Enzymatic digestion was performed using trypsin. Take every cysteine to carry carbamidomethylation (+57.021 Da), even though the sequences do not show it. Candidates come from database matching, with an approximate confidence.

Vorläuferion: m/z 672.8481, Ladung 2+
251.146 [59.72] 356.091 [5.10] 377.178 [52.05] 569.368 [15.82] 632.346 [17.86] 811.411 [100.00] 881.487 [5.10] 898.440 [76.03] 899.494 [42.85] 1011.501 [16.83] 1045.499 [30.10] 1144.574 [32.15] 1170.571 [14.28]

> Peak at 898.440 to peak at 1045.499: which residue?
A difference of 147.059 is observed; it matches phenylalanine (F), residue mass 147.068.

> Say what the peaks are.
ion	m/z
y_3	377.178
y_7	811.411
y_8	898.440
y_9	1045.499
y_10	1144.574
b_11	1170.571

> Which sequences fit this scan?
SLVFSPSLHDSR
Conf.: 0.99
Could also be: n/a

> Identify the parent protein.
WD repeat-containing protein 61-like (LOC104225009, A0A1U7WLC1, Nicotiana sylvestris), residues 206 to 217; the same sequence is also encoded elsewhere (other genes: 1).

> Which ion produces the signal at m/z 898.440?
m/z 898.440 is labelled y_8, which refers to the last 8 residues (SPSLHDSR), charge 1+.

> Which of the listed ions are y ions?
y3, y7, y8, y9 and y10.

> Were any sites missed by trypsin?
Count: 0.